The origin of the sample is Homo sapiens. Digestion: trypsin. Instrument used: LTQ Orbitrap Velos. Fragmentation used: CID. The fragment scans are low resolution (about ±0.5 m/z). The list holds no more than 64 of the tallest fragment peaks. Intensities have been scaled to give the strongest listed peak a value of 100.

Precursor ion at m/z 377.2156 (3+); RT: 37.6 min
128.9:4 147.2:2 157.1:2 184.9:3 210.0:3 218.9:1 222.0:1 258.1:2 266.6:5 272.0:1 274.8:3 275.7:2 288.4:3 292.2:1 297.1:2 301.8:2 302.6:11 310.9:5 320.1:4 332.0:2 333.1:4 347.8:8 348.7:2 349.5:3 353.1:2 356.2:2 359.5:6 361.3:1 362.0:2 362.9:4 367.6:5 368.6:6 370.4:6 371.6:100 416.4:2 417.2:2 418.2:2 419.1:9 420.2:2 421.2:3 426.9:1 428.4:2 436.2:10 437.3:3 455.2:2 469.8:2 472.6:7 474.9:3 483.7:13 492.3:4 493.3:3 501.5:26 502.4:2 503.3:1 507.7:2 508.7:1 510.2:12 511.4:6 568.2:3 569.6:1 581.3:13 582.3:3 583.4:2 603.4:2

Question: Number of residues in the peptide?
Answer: Number of residues: 10.

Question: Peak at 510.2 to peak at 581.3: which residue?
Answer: The match is alanine (A): gap 71.1, residue mass 71.0.

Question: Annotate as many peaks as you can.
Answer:
* 147.2 = y1
* 347.8 = y6++
* 436.2 = b4
* 437.3 = b4 iso1
* 483.7 = b9-NH3++ or b9-H2O++
* 501.5 = y9++
* 510.2 = y4
* 581.3 = y5
* 582.3 = y5 iso1

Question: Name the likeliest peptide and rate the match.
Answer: KGIHLAFSEK
Conf.: very strong

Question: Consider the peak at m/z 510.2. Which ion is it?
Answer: The ion observed at m/z 510.2 is y4. It represents the last 4 residues (FSEK), charge 1+.